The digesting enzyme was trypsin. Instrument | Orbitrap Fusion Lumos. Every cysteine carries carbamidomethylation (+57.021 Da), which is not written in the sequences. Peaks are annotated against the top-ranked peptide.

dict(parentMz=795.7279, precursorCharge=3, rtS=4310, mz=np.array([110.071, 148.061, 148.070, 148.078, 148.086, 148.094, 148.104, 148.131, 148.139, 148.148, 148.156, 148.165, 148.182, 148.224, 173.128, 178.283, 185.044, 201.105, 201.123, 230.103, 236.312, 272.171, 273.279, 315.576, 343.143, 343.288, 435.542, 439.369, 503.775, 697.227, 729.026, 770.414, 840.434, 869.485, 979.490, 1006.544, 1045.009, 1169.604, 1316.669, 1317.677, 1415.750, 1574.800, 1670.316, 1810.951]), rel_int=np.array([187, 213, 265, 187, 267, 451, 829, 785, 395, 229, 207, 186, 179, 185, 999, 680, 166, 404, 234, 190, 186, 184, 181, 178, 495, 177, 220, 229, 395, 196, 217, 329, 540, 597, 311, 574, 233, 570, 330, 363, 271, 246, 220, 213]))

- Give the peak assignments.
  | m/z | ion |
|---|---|
| 272.171 | y2 |
| 770.414 | y6 |
| 869.485 | y7 |
| 1006.544 | y8 |
| 503.775 | y8++ |
| 1169.604 | y9 |
| 1316.669 | y10 |
| 1415.750 | y11 |
| 840.434 | y13++ |
| 729.026 | y17+++ |
| 201.123 | b2 |
| 173.128 | a2 |
| 343.143 | int(PMN) |
| 110.071 | immonium H |
| 1317.677 | y10 isotope |

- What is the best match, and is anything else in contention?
  SLPMNYYTVFYHVQEQLPR (0.99)